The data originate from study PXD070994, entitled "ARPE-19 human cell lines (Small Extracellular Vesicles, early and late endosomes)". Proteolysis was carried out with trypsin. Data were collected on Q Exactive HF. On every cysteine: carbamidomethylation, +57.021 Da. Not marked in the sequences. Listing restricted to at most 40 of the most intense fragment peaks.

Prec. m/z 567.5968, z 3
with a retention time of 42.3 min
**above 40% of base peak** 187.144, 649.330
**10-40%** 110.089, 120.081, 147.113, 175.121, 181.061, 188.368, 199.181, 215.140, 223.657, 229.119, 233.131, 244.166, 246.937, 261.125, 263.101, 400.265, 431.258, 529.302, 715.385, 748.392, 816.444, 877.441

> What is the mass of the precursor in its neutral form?
Multiplying (m/z − 1.00728) by 3 gives a neutral mass of 1699.769 Da.

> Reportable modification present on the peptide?
Reportable modification: yes; oxidation on M4 and oxidation on M6.

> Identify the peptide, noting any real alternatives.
{"TLNM[+15.9949]DM[+15.9949]FTWEPRK": 0.99}

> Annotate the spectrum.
[(120.081, "immonium F"), (147.113, "y1"), (187.144, "a2"), (215.140, "b2"), (400.265, "y3"), (529.302, "y4"), (715.385, "y5"), (816.444, "y6")]

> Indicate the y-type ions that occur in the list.
y1, y3, y4, y5 and y6.

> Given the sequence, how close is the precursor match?
The expected m/z is 567.5972, making the error -0.7 ppm.